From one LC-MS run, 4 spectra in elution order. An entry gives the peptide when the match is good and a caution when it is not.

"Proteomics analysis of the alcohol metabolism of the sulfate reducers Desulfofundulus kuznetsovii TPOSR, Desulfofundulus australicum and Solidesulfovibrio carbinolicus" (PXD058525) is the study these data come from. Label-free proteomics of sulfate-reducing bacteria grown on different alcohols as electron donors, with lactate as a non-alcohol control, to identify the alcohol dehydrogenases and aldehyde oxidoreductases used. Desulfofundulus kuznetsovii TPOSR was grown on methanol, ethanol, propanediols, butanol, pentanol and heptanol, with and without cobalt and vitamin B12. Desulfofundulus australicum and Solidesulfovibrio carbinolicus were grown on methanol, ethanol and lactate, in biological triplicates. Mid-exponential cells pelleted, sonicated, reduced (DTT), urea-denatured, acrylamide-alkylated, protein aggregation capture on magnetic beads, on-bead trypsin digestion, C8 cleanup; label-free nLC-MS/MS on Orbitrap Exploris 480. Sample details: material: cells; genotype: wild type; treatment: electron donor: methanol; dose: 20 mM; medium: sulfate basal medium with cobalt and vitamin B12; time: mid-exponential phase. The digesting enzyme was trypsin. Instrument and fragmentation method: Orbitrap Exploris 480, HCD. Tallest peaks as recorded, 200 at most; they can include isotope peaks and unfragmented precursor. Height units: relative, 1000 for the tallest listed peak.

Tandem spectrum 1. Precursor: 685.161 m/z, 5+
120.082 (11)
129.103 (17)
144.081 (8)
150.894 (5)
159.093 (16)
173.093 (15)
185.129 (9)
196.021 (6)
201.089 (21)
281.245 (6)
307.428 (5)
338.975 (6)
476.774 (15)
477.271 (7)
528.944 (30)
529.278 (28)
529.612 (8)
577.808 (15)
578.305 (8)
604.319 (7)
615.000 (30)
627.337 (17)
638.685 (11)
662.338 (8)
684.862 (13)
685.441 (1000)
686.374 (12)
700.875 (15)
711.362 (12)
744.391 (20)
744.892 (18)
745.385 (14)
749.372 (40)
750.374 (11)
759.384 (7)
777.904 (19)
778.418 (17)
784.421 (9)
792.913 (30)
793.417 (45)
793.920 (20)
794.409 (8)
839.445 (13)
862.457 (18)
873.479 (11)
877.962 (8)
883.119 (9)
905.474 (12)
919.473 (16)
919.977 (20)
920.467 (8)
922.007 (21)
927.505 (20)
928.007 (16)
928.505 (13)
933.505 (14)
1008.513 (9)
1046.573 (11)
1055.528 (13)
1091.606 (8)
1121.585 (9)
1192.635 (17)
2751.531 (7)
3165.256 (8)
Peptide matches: {"AKHQTPLLDQLETGPWPSFVSDIKQEAAHR with a sodium ion in place of a proton (+21.982 Da) (unlocalised)": "possible, 40%"}
Fragment assignments: imm F = 120.082; imm W = 159.093; y8++ = 476.774; y8++ M+1 = 477.271; y14+++ = 528.944; y14+++ M+1 = 529.278; y14+++ M+2 = 529.612; b10++ = 577.808; b10++ M+1 = 578.305; y11++ = 627.337; y12++ = 700.875; y6 = 711.362; y13++ = 744.391; y13++ M+1 = 744.892; b14++ = 777.904; y14++ = 792.913; y14++ M+1 = 793.417; y14++ M+2 = 793.920; y7 = 839.445; b16++ = 919.473; b16++ M+1 = 919.977

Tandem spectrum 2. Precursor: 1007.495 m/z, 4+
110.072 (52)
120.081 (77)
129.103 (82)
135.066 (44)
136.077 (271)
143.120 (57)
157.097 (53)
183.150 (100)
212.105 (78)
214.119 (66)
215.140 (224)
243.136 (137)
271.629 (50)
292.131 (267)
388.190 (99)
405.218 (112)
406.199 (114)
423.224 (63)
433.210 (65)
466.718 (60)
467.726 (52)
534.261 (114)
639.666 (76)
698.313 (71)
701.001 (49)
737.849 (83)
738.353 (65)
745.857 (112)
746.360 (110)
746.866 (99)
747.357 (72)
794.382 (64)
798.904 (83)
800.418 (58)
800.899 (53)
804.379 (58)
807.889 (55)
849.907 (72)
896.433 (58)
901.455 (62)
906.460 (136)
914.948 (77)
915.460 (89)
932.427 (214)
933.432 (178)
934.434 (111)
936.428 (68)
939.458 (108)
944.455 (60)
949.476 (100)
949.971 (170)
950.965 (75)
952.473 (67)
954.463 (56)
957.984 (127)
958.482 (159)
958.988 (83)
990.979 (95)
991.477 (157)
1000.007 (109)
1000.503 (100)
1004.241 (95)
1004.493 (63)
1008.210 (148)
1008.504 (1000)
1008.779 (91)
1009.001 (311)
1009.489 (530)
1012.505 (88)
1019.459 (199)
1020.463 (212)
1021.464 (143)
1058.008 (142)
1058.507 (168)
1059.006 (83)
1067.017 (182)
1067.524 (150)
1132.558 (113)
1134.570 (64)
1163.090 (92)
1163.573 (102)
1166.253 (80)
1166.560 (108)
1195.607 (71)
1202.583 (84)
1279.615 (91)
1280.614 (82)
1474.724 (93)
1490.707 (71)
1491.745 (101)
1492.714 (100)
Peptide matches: {"EIYQPWHTFKDNVGIS[Dehydrated]TDPIVNPNFISPHNFMMR": "unlikely, 10%", "EIYQPWHT[Dehydrated]FKDNVGISTDPIVNPNFISPHNFMMR": "unlikely, 10%", "EIYQPWHTFKDNVGIST[Dehydrated]DPIVNPNFISPHNFMMR": "unlikely, 5%", "EIYQPWHTFKD[Dehydrated]NVGISTDPIVNPNFISPHNFMMR": "unlikely, 5%"}
Same sequence; the site is what is uncertain.
Fragment assignments, assuming the first: imm H = 110.072; imm F = 120.081; imm Y = 136.077; a2 = 215.140; b2 = 243.136; b3-H2O = 388.190; internal IYQ = 405.218; b3 = 406.199; y7++ = 466.718; b4 = 534.261; y5 = 698.313; y12++ = 745.857; y12++ M+1 = 746.360; y12++ M+2 = 746.866; y13-NH3++ = 794.382; b14-NH3++ = 849.907; b15-NH3++ = 906.460; b15++ = 914.948; y7 = 932.427; y7 M+1 = 933.432; y7 M+2 = 934.434; b7-H2O = 936.428; b16++ = 949.476; b16++ M+1 = 949.971; b7 = 954.463; b17-H2O++ = 990.979; y26+++ = 991.477; b17++ = 1000.007; b17++ M+1 = 1000.503; y8 = 1019.459; y8 M+1 = 1020.463; y8 M+2 = 1021.464; y9 = 1132.558; b9 = 1202.583; y10 = 1279.615; y10 M+1 = 1280.614; y12 = 1490.707

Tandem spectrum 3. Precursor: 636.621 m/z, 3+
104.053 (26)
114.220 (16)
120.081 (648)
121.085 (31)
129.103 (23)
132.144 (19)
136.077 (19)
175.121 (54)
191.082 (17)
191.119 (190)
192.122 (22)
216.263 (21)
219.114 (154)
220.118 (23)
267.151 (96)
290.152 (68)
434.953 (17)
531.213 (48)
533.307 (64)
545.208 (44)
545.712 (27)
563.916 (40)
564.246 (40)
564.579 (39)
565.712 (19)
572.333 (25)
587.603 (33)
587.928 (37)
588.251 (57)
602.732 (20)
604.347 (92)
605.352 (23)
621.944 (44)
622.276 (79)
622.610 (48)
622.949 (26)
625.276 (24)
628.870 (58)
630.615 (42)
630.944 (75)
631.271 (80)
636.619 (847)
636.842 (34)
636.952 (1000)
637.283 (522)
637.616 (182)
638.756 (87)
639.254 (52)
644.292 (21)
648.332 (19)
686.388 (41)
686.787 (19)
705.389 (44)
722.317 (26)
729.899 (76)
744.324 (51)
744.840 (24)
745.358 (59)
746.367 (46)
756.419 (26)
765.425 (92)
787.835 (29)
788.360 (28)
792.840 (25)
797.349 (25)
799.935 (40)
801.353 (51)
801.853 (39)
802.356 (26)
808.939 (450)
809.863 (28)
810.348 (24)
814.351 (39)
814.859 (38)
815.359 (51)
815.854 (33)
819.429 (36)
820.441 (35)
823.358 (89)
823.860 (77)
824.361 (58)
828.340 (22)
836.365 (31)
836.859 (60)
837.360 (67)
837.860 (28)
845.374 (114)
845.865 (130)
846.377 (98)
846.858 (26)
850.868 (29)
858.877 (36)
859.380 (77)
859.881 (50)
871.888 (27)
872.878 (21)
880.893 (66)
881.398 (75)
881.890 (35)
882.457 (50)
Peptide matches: {"FAAMAEIMGENTAGLSTR plus a potassium ion in place of a proton (+37.956 Da), site not determined": "probable, 90%"}
Source protein: L-threonine dehydrogenase (C3Y92_00550, A0A4P6HFU0)
Fragment assignments: imm M = 104.053; imm F = 120.081; imm F M+1 = 121.085; y1 = 175.121; a2 = 191.119; a2 M+1 = 192.122; b2 = 219.114; b2 M+1 = 220.118; y5++ = 267.151; b3 = 290.152; y5 = 533.307; y16+++ = 563.916; y16+++ M+1 = 564.246; y16+++ M+2 = 564.579; y6 = 604.347; y6 M+1 = 605.352; p-H2O+++ = 630.615; p-NH3+++ = 630.944; p+++ = 636.619; p+++ M+1 = 636.952; p+++ M+2 = 637.283; p+++ M+3 = 637.616; y12++ = 644.292; y7 = 705.389; y14++ = 744.324; y15-NH3++ = 801.353; y15-NH3++ M+1 = 801.853; y15-NH3++ M+2 = 802.356; y15++ = 809.863; y8 = 819.429; y16-H2O++ = 836.365; y16-NH3++ = 836.859; y16-NH3++ M+1 = 837.360; y16-NH3++ M+2 = 837.860; y16++ = 845.374; y17-H2O++ = 871.888; y17++ = 880.893; y17++ M+1 = 881.398

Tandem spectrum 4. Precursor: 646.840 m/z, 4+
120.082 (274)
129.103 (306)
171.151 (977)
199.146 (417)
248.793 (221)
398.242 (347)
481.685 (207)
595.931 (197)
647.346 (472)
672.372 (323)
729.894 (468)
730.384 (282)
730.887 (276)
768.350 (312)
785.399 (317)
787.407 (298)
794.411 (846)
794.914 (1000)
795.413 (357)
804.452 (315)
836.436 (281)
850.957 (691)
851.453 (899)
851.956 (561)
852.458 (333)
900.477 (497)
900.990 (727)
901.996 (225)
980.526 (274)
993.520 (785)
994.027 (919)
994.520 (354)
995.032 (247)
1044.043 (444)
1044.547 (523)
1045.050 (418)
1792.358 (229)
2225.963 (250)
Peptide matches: {"VVNGQTGEVLEDAALVLQAQLPPGK with a calcium ion in place of two protons (+37.947 Da); the site is not settled": "possible, 40%"}
Fragment assignments: y1-H2O = 129.103; a2 = 171.151; b2 = 199.146; y4 = 398.242; y14++ = 729.894; b8-NH3 = 768.350; y15-H2O++ = 785.399; y15++ = 794.411; y15++ M+1 = 794.914; y15++ M+2 = 795.413; y16++ = 850.957; y16++ M+1 = 851.453; y16++ M+2 = 851.956; y16++ M+3 = 852.458; y19++ = 993.520; y19++ M+1 = 994.027; y19++ M+2 = 994.520; y20++ = 1044.043; y20++ M+1 = 1044.547; y20++ M+2 = 1045.050